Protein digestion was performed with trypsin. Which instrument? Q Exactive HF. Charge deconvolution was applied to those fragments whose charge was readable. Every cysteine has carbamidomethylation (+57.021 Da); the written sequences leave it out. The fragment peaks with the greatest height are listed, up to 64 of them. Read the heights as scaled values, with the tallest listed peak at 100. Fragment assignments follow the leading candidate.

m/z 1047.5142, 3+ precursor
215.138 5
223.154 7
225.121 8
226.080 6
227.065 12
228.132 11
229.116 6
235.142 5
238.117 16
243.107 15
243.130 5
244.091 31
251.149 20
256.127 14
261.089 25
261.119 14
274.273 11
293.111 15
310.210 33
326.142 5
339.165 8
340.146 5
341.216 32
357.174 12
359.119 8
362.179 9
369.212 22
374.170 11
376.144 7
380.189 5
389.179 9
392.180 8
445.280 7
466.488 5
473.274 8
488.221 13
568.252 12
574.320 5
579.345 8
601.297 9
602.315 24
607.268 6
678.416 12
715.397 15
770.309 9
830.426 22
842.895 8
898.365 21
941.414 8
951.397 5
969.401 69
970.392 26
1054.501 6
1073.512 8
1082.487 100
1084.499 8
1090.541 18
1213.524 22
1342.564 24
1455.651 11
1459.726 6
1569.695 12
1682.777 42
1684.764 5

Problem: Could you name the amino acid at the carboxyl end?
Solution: Asparagine (N)

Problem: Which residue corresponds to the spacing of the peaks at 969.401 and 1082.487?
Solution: Gap 113.086: leucine or isoleucine (L/I), residue mass 113.084.

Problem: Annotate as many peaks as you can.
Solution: 261.12 -> y2, 376.14 -> y3, 1090.54 -> y9, 251.15 -> b2, 380.19 -> b3, 568.25 -> b5, 770.31 -> b7, 898.37 -> b8, 969.40 -> b9, 1082.49 -> b10, 1213.52 -> b11, 607.27 -> b11^2, 1342.56 -> b12, 1455.65 -> b13, 1569.70 -> b14, 1682.78 -> b15, 243.11 -> y2-H2O, 244.09 -> y2-NH3, 359.12 -> y3-NH3, 1073.51 -> y9-NH3, 362.18 -> b3-H2O, 951.40 -> b9-H2O, 223.15 -> a2, 941.41 -> a9, 215.14 -> LE-CO internal, 225.12 -> LE-H2O internal, 228.13 -> LN internal, 229.12 -> LD internal, 238.12 -> PTG-H2O internal, 243.13 -> LE internal, 256.13 -> PTG internal, 261.09 -> ME internal, 293.11 -> YE internal, 310.21 -> PIV internal, 339.17 -> ELN-H2O internal, 341.22 -> LNL internal, 357.17 -> ELN internal, 369.21 -> LPTG internal, 374.17 -> IME internal, 392.18 -> VYE internal, 473.27 -> PIVY internal, 579.35 -> PTGIPI internal, 602.32 -> PIVYE internal, 715.40 -> PIVYEL internal

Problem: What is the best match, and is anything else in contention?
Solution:
1. HLEGMSDQAIMELNLPTGIPIVYELDQN (99%)

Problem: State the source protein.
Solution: Phosphoglycerate mutase 2 (Pgam2, O70250), residues 196 to 223.

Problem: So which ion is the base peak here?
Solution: m/z 1082.487 = b10; the first 10 residues (HLEGMSDQAI), charge 1+.

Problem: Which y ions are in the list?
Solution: y2, y3 and y9.